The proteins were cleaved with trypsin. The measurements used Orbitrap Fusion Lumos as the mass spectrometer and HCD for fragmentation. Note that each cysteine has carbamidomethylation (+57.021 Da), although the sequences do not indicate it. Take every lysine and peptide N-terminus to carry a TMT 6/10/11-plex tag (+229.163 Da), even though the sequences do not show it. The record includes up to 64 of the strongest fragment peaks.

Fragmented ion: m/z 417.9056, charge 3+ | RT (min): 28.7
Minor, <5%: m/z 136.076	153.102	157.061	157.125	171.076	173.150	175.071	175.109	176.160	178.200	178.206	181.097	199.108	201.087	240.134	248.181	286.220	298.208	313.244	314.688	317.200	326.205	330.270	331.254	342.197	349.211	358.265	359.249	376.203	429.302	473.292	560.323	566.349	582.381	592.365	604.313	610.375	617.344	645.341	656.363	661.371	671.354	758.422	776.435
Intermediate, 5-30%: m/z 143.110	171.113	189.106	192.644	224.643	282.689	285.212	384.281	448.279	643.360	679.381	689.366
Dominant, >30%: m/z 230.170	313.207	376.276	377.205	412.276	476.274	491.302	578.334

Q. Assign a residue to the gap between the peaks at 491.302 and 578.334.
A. The step is 87.032; serine (S) has residue mass 87.032 and matches it.

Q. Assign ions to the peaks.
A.
  376.28 y1
  491.30 y2
  578.33 y3
  679.38 y4
  776.44 y5
  377.21 b1
  476.27 b2
  358.27 y1-H2O
  359.25 y1-NH3
  473.29 y2-H2O
  560.32 y3-H2O
  661.37 y4-H2O
  758.42 y5-H2O
  412.28 b2-CH4SO
  610.38 b4-CH4SO
  656.36 b4-H2O
  349.21 a1
  448.28 a2
  171.11 int PT-CO
  181.10 int PT-H2O
  199.11 int PT
  230.17 tag ion

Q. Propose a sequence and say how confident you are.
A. M(+15.99)VPTSDK
ID confidence: secure
Runners-up: none found

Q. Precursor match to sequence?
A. Compared with the calculated m/z (417.9055), the error amounts to +0.3 ppm.